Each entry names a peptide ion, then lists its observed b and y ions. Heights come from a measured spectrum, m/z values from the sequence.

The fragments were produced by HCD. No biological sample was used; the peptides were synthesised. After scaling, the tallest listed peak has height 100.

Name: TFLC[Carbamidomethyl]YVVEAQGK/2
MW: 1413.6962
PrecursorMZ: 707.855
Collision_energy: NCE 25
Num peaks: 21
147.113 2 y1
204.134 14 y2
249.123 100 b2
332.193 10 y3
362.207 29 b3
403.230 18 y4
522.238 14 b4
527.255 11 y9²⁺
532.273 29 y5
583.797 28 y10²⁺
631.341 49 y6
685.301 7 b5
730.409 50 y7
784.370 9 b6
883.438 4 b7
893.473 79 y8
1012.481 1 b8
1053.503 83 y9
1083.518 2 b9
1166.587 59 y10
1211.577 1 b10

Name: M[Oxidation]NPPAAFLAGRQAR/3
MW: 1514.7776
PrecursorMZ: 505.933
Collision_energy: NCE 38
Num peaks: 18
175.119 13 y1
246.156 1 y2
262.086 10 b2
359.138 2 b3
374.215 2 y3
386.233 1 y7²⁺
459.767 3 y8²⁺
495.286 11 y9²⁺
530.804 20 y10²⁺
579.331 100 y11²⁺
587.337 2 y5
627.857 59 y12²⁺
658.374 2 y6
684.878 4 y13²⁺
771.458 2 y7
918.527 1 y8
1060.601 1 y10
1157.654 2 y11

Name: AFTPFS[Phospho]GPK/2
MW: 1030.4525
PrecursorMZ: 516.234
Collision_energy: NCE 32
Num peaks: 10
147.113 14 y1
219.113 100 b2
244.166 7 y2
301.187 20 y3
320.160 28 b3
356.657 63 y6²⁺
407.181 18 y7²⁺
468.185 6 y4
712.307 80 y6
813.354 32 y7

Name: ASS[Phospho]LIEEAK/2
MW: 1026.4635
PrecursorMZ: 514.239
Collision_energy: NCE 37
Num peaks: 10
147.113 26 y1
159.076 18 b2
218.150 58 y2
295.163 9 y5²⁺
326.075 6 b3
347.193 29 y3
476.235 79 y4
589.319 100 y5
702.403 25 y6
869.402 4 y7

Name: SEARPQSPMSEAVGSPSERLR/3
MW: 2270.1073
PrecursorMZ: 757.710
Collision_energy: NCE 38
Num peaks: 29
175.119 50 y1
217.082 44 b2
222.656 12 y3²⁺
288.119 14 b3
288.203 10 y2
378.685 8 b7²⁺
379.219 14 y6²⁺
422.735 9 y7²⁺
427.212 14 b8²⁺
444.220 22 b4
444.304 7 y3
451.246 6 y8²⁺
492.732 7 b9²⁺
500.780 7 y9²⁺
536.299 15 y10²⁺
644.336 7 y12²⁺
669.331 15 b6
756.363 42 b7
757.432 18 y6
758.383 100 y14²⁺
801.899 7 y15²⁺
865.928 5 y16²⁺
901.485 28 y8
914.455 31 y17²⁺
984.457 25 b9
992.463 6 b19²⁺
1071.489 9 b10
1200.531 16 b11
1271.568 15 b12

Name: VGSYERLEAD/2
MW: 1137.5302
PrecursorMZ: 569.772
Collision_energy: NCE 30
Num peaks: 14
134.045 29 y1
157.097 52 b2
205.082 42 y2
244.129 17 b3
467.735 11 b8²⁺
503.254 10 b9²⁺
603.310 12 y5
692.336 8 b6
732.352 46 y6
805.420 7 b7
895.416 40 y7
934.463 44 b8
982.448 62 y8
1039.469 100 y9

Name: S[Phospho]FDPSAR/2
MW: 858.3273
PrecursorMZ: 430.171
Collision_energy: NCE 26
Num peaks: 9
175.119 2 y1
215.624 11 y4²⁺
246.156 1 y2
273.138 3 y5²⁺
315.074 2 b2
333.188 3 y3
430.241 100 y4
545.268 20 y5
692.336 3 y6